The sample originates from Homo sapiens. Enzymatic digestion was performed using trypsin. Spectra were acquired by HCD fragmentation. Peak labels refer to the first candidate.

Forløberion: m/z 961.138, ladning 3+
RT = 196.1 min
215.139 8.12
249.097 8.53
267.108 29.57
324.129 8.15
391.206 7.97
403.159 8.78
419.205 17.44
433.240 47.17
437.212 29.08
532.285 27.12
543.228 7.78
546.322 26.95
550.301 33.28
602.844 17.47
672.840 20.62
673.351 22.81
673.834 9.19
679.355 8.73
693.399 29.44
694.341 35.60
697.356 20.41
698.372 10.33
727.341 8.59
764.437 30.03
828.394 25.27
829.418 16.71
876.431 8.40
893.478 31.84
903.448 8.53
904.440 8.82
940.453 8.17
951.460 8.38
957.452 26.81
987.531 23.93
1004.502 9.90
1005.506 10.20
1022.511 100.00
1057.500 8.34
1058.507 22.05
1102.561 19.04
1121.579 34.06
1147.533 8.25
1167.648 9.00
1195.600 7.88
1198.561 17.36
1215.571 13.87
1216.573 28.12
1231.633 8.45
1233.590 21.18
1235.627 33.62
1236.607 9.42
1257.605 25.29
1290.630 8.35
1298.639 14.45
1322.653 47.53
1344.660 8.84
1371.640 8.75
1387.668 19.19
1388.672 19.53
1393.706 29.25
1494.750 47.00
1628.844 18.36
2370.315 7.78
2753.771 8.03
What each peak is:
249.097: b2-H2O
267.108: b2
324.129: b3
419.205: b4-H2O
433.240: y4
437.212: b4
532.285: b5-H2O
546.322: y5
550.301: b5
679.355: b6-H2O
693.399: y6
694.341: b12(2+)
697.356: b6
764.437: y7
828.394: b7
876.431: y8-NH3
893.478: y8
903.448: y17-H2O(2+)
957.452: b8
1004.502: y9-H2O
1005.506: y9-NH3
1022.511: y9
1058.507: b9
1121.579: y10
1198.561: b11-H2O
1216.573: b11
1235.627: y11
1322.653: y12
1387.668: b12
1388.672: b12+i
1393.706: y13
1494.750: y14
Candidate: EHGLIFMETSAK[Carbamyl]TASNVEEAFINTAK, 0.99
Source protein: Ras-related protein Rab-2A (RAB2A, P61019)
Position in protein: 140-165